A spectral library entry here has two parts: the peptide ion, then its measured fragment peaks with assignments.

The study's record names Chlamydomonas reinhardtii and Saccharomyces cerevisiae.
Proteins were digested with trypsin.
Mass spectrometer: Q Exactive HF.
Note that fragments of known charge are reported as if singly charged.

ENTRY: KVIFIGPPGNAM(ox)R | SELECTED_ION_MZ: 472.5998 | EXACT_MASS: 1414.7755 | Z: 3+
m/z=101.071 | rel=3
m/z=103.021 | rel=3
m/z=103.040 | rel=12
m/z=110.072 | rel=4
m/z=120.081 | rel=16 | ann=Imm-F
m/z=122.081 | rel=3
m/z=127.087 | rel=13
m/z=129.055 | rel=6
m/z=129.103 | rel=18
m/z=130.086 | rel=4
m/z=133.086 | rel=5
m/z=134.993 | rel=6
m/z=136.076 | rel=8
m/z=141.102 | rel=7
m/z=147.113 | rel=8
m/z=155.082 | rel=9
m/z=157.134 | rel=3
m/z=158.093 | rel=3 | ann=y1-NH3
m/z=159.077 | rel=4
m/z=173.130 | rel=4
m/z=175.119 | rel=17 | ann=y1
m/z=176.020 | rel=3
m/z=178.053 | rel=10
m/z=181.086 | rel=6
m/z=185.166 | rel=5
m/z=187.072 | rel=3
m/z=197.166 | rel=3
m/z=199.182 | rel=4
m/z=201.124 | rel=7
m/z=210.026 | rel=6
m/z=223.853 | rel=3
m/z=233.165 | rel=6
m/z=237.111 | rel=4
m/z=244.167 | rel=3
m/z=251.129 | rel=4
m/z=255.145 | rel=3
m/z=257.198 | rel=7
m/z=261.160 | rel=7
m/z=299.157 | rel=5
m/z=341.255 | rel=3 | ann=b3
m/z=363.145 | rel=4
m/z=370.283 | rel=4
m/z=390.175 | rel=25
m/z=398.275 | rel=4
m/z=401.252 | rel=3
m/z=404.225 | rel=4
m/z=412.198 | rel=5
m/z=429.258 | rel=6
m/z=431.265 | rel=6 | ann=internal IFIG
m/z=485.284 | rel=4
m/z=488.324 | rel=21 | ann=b4
m/z=500.259 | rel=12 | ann=y5-CH4SO
m/z=545.346 | rel=8
m/z=564.255 | rel=13 | ann=y5
m/z=580.286 | rel=4
m/z=597.310 | rel=100 | ann=y6-CH4SO
m/z=630.436 | rel=13 | ann=a6
m/z=640.416 | rel=5 | ann=b6-H2O
m/z=658.431 | rel=47 | ann=b6
m/z=661.308 | rel=88 | ann=y6
m/z=694.363 | rel=15 | ann=y7-CH4SO
m/z=751.381 | rel=4 | ann=y8-CH4SO
m/z=758.360 | rel=23 | ann=y7
m/z=815.377 | rel=4 | ann=y8
Confidence in the match: secure

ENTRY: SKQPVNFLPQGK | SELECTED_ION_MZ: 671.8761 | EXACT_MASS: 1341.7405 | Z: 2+
m/z=101.071 | rel=4 | ann=Imm-Q
m/z=129.102 | rel=38 | ann=y1-H2O
m/z=143.118 | rel=7
m/z=147.113 | rel=3 | ann=y1
m/z=169.134 | rel=3 | ann=internal PV-CO
m/z=171.113 | rel=10
m/z=175.119 | rel=3
m/z=178.054 | rel=3
m/z=186.124 | rel=3 | ann=y2-H2O
m/z=195.113 | rel=5
m/z=197.129 | rel=2 | ann=internal PV
m/z=198.124 | rel=11 | ann=b2-H2O
m/z=201.124 | rel=2
m/z=204.134 | rel=14 | ann=y2
m/z=205.097 | rel=4
m/z=215.139 | rel=3
m/z=216.134 | rel=46 | ann=b2
m/z=222.124 | rel=9
m/z=226.119 | rel=9 | ann=internal QP
m/z=233.161 | rel=2
m/z=240.134 | rel=2
m/z=243.133 | rel=5
m/z=255.145 | rel=9
m/z=256.127 | rel=4
m/z=283.140 | rel=3 | ann=internal PQG
m/z=284.197 | rel=2
m/z=285.156 | rel=8
m/z=292.129 | rel=3
m/z=309.155 | rel=5
m/z=311.172 | rel=5 | ann=internal PVN
m/z=326.182 | rel=15 | ann=b3-H2O
m/z=327.162 | rel=3 | ann=b3-NH3
m/z=332.193 | rel=3 | ann=y3
m/z=342.178 | rel=2
m/z=344.193 | rel=49 | ann=b3
m/z=375.201 | rel=3 | ann=internal NFL
m/z=394.206 | rel=5
m/z=402.235 | rel=13
m/z=411.234 | rel=6 | ann=y4-H2O
m/z=412.225 | rel=2
m/z=422.198 | rel=3
m/z=429.245 | rel=100 | ann=y4
m/z=458.239 | rel=9 | ann=internal PVNF
m/z=482.261 | rel=2
m/z=483.268 | rel=2
m/z=485.283 | rel=4
m/z=542.327 | rel=14 | ann=y5
m/z=554.303 | rel=2
m/z=569.273 | rel=10
m/z=571.327 | rel=9 | ann=internal PVNFL
m/z=571.848 | rel=5
m/z=628.380 | rel=4
m/z=644.337 | rel=6
m/z=689.392 | rel=7 | ann=y6
m/z=743.404 | rel=8
m/z=803.442 | rel=11 | ann=y7
m/z=842.486 | rel=5
m/z=902.513 | rel=4 | ann=y8
m/z=914.504 | rel=4 | ann=b8
m/z=929.504 | rel=9
m/z=999.562 | rel=62 | ann=y9
m/z=1058.555 | rel=4
m/z=1109.609 | rel=13
m/z=1110.595 | rel=9 | ann=y10-NH3
Confidence in the match: secure